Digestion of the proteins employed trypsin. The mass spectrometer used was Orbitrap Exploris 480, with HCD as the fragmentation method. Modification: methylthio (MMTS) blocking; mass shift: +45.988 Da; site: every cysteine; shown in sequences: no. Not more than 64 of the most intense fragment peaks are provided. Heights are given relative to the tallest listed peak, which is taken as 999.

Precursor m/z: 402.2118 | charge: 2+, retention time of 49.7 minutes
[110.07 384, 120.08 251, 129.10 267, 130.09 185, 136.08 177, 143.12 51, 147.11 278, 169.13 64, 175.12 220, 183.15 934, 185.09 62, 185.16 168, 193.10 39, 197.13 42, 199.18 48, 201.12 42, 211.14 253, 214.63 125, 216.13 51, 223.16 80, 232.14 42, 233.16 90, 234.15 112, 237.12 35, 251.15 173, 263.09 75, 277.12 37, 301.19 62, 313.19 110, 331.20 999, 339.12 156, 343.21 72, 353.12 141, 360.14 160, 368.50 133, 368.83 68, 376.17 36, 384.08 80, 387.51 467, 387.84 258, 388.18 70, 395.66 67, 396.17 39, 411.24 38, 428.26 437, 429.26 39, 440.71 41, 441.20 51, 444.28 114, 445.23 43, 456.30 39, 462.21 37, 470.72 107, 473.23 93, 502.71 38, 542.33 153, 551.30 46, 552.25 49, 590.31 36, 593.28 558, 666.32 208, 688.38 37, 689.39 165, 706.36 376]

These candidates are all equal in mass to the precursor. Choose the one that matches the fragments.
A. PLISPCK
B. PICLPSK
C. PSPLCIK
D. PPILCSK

Chosen: B (PICLPSK). Series b and y, matched ions: 4 for A, 9 for B, 3 for C and 3 for D.

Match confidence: 99%
Fragment annotation: 331.20 y3; 183.15 a2; 593.28 y5; 706.36 y6; 147.11 y1; 129.10 y1-H2O; 211.14 b2; 130.09 y1-NH3; 360.14 b3; 444.28 y4; 234.15 y2; 313.19 y3-H2O; 473.23 b4; 263.09 internal IC; 185.09 internal PS; 216.13 y2-H2O; 445.23 a4; 376.17 internal ICL